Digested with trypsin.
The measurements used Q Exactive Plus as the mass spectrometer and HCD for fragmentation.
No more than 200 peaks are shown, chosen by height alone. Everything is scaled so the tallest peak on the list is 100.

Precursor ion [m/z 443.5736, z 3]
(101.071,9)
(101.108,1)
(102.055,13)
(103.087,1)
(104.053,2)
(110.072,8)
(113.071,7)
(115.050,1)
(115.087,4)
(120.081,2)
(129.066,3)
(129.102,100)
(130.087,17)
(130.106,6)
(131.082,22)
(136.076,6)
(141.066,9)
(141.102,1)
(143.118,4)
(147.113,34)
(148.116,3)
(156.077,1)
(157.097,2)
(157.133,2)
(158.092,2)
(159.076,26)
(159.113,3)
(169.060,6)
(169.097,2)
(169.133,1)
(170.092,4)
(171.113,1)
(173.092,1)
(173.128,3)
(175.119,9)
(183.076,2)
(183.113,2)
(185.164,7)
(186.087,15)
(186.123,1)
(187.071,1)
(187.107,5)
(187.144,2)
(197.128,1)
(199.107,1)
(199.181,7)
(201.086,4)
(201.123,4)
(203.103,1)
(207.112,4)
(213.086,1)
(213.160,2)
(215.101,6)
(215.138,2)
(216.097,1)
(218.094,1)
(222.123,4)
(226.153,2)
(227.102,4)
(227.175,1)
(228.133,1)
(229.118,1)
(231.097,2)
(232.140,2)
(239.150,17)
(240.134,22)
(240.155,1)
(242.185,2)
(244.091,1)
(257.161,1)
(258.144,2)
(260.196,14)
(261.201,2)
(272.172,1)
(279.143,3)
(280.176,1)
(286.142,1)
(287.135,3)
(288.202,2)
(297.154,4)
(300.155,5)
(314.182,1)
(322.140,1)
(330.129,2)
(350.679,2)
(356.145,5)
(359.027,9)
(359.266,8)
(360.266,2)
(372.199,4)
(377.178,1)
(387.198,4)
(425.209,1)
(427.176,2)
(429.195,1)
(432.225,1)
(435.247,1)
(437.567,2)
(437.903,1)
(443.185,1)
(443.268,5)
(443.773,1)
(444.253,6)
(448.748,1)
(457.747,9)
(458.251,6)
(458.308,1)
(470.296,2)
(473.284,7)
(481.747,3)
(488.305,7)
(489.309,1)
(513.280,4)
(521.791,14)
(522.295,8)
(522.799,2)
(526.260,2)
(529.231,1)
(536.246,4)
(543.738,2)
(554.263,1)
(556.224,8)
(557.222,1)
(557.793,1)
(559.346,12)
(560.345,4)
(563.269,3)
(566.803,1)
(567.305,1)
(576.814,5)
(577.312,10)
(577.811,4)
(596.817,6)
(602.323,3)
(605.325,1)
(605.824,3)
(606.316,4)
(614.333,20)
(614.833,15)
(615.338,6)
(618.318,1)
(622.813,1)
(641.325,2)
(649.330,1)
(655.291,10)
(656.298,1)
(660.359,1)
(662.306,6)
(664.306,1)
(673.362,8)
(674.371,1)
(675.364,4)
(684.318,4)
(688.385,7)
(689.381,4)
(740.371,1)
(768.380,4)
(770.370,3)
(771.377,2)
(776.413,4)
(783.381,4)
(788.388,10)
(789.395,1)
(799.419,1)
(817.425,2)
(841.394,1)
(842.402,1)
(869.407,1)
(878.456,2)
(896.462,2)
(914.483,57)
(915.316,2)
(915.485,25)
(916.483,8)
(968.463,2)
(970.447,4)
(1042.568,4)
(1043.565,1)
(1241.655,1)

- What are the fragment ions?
  147.11 [y(1)], 260.20 [y(2)], 359.27 [y(3)], 488.31 [y(4)], 559.35 [y(5)], 280.18 [y(5)^2], 688.39 [y(6)], 817.43 [y(7)], 914.48 [y(8)], 457.75 [y(8)^2], 1042.57 [y(9)], 521.79 [y(9)^2], 614.33 [y(11)^2], 159.08 [b(2)], 287.14 [b(3)], 641.33 [b(6)], 770.37 [b(7)], 970.45 [b(9)], 129.10 [y(1)-H2O], 130.09 [y(1)-NH3], 242.19 [y(2)-H2O], 470.30 [y(4)-H2O], 799.42 [y(7)-H2O], 513.28 [y(9)-NH3^2], 576.81 [y(10)-H2O^2], 577.31 [y(10)-NH3^2], 605.33 [y(11)-H2O^2], 605.82 [y(11)-NH3^2], 141.07 [b(2)-H2O], 377.18 [b(7)-NH3^2], 526.26 [b(10)-H2O^2], 131.08 [a(2)], 437.57 [parent-H2O^3], 158.09 [internal GQ-CO], 173.09 [internal EA-CO], 183.08 [internal EA-H2O], 185.16 [internal VI-CO], 186.09 [internal GQ], 199.11 [internal PE-CO], 201.09 [internal EA], 201.12 [internal EV-CO], 213.16 [internal VI], 226.15 [internal KP], 227.10 [internal PE], 229.12 [internal EV], 257.16 [internal QK], 300.16 [internal AEV], 314.18 [internal GQK], 330.13 [internal EEA], 356.15 [internal PEE], 429.20 [internal EAEV], 556.22 [internal PEEAE], 655.29 [internal PEEAEV], 101.07 [Q immonium], 101.11 [K immonium], 102.06 [E immonium], 130.11 [y(1)-H2O+i], 148.12 [y(1)+i], 261.20 [y(2)+i], 360.27 [y(3)+i], 437.90 [parent-H2O^3+i], 458.25 [y(8)^2+i], 489.31 [y(4)+i], 522.30 [y(9)^2+i], 522.80 [y(9)^2+2i], 560.35 [y(5)+i], 577.81 [y(10)-NH3^2+i], 614.83 [y(11)^2+i], 615.34 [y(11)^2+2i], 656.30 [internal PEEAEV+i], 771.38 [b(7)+i], 915.49 [y(8)+i], 916.48 [y(8)+2i], 1043.57 [y(9)+i]

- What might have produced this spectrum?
  #1 TGQKPEEAEVIK (prob. 99%)